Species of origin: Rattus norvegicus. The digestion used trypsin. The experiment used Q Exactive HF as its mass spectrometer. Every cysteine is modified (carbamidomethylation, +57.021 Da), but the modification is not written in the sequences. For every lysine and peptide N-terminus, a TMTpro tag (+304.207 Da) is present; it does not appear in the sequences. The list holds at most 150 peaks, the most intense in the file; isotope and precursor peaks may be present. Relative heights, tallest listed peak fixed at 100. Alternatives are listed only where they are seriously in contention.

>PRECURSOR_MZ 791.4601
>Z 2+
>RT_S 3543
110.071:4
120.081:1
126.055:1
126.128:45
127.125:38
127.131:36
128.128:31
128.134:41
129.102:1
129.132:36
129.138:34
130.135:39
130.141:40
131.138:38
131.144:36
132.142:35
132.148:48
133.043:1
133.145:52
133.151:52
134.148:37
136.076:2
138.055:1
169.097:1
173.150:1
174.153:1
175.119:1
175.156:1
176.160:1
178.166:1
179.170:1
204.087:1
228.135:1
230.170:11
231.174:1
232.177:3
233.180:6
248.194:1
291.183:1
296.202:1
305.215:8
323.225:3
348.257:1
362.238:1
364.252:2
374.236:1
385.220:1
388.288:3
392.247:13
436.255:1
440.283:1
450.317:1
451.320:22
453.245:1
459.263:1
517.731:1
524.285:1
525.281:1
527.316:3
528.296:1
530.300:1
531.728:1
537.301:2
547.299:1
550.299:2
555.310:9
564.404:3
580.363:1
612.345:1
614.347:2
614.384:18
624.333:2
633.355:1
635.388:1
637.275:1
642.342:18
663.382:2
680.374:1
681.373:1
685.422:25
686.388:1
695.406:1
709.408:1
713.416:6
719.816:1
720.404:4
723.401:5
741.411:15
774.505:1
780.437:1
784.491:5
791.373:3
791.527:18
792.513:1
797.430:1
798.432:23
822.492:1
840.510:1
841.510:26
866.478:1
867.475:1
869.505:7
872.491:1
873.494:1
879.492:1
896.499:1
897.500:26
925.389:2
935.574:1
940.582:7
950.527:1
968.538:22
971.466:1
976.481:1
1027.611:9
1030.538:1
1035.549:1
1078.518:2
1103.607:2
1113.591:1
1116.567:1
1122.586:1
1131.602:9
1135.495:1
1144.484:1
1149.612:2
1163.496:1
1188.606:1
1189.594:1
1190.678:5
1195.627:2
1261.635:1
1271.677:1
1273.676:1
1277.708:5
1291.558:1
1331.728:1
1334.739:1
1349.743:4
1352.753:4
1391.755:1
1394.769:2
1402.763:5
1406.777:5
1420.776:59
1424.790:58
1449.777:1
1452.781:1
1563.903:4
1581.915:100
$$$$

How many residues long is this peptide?
The peptide has 9 residues.

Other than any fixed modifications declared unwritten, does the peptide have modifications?
No.

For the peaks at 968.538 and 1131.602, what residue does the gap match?
Difference 163.064, in line with tyrosine (Y) (residue mass 163.063).

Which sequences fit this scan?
{"SYSVGVAYK": "99%"}

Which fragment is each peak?
| m/z | ion |
|---|---|
| 126.13 | reporter ion |
| 127.13 | reporter ion |
| 127.13 | reporter ion |
| 128.13 | reporter ion |
| 128.13 | reporter ion |
| 129.13 | reporter ion |
| 129.14 | reporter ion |
| 130.14 | reporter ion |
| 130.14 | reporter ion |
| 131.14 | reporter ion |
| 131.14 | reporter ion |
| 132.14 | reporter ion |
| 132.15 | reporter ion |
| 133.15 | reporter ion |
| 133.15 | reporter ion |
| 134.15 | reporter ion |
| 136.08 | imm. Y |
| 228.14 | int. GVA |
| 305.22 | intact tag |
| 364.25 | a1 |
| 392.25 | b1 |
| 451.32 | y1 |
| 527.32 | a2 |
| 537.30 | b2-H2O |
| 555.31 | b2 |
| 614.35 | a3 |
| 614.38 | y2 |
| 624.33 | b3-H2O |
| 642.34 | b3 |
| 685.42 | y3 |
| 713.42 | a4 |
| 723.40 | b4-H2O |
| 741.41 | b4 |
| 784.49 | y4 |
| 798.43 | b5 |
| 841.51 | y5 |
| 869.51 | a6 |
| 879.49 | b6-H2O |
| 897.50 | b6 |
| 940.58 | y6 |
| 950.53 | b7-H2O |
| 968.54 | b7 |
| 1027.61 | y7 |
| 1103.61 | a8 |
| 1113.59 | b8-H2O |
| 1131.60 | b8 |
| 1190.68 | y8 |
| 1581.92 | prec |
Likely interfering peptide: SEECDHTQFLIEEK [z=3] - y2 580.36, y3 709.41, y4 822.49, b5 925.39, y5 935.57, b7 1163.50, b8 1291.56